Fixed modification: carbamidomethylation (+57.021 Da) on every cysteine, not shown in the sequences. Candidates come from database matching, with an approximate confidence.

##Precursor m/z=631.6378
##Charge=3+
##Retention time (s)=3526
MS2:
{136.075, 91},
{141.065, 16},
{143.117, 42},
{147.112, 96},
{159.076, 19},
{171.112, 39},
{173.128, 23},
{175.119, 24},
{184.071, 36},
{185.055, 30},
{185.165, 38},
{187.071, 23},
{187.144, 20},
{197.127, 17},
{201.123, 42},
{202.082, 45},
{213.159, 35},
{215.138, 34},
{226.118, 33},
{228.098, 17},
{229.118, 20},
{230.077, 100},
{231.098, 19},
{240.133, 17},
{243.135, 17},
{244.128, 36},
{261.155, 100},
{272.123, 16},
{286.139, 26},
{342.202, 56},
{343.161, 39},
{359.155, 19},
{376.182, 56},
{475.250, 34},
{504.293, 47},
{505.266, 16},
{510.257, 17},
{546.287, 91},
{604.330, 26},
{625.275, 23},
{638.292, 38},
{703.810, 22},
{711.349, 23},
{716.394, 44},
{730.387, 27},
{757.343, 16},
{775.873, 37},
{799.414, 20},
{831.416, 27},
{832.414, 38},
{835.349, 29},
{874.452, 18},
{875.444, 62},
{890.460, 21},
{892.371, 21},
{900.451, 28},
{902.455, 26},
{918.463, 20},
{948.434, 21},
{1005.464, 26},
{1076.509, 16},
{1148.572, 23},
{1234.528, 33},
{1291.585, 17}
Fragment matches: {"147.112": "y1 +K", "261.155": "y2 +N", "376.182": "y3 +D", "475.250": "y4 +V", "546.287": "y5 +A", "716.394": "y7 +GI", "831.416": "y8 +D", "902.455": "y9 +A", "711.349": "y13²⁺", "775.873": "y14²⁺ +E", "832.414": "y15²⁺ +I", "230.077": "b2 +ND", "343.161": "b3 +I", "757.343": "b6 +EER", "1234.528": "b11", "244.128": "y2-NH3", "359.155": "y3-NH3", "202.082": "a2", "143.117": "int GI-CO", "159.076": "int AD-CO", "171.112": "int GI", "187.071": "int AD", "201.123": "int DI-CO", "215.138": "int IE-CO", "229.118": "int DI", "243.135": "int IE", "286.139": "int DGI", "136.075": "immonium Y"}
First choice: NDIEERYAADGIAVDNK
Match confidence: secure, 99%
Modifications: none
Calculated monoisotopic mass: 1891.8912 Da
Error: +0.2 ppm
Matched intensity: 56%
Bonds covered: 13 of 16
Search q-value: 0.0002
Precursor neutral mass: 1891.892 Da
Order taken from the database: N1-D2, E5-R6, Y7-A8

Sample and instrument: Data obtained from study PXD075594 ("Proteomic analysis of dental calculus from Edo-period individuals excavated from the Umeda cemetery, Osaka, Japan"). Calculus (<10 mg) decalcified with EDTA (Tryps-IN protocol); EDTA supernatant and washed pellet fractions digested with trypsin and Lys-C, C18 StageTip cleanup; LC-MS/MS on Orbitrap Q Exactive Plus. Conditions of this sample: organism: Homo sapiens; material: dental calculus (archaeological). Proteolysis: trypsin. For these measurements the instrument was Q Exactive Plus and fragmentation was done by HCD.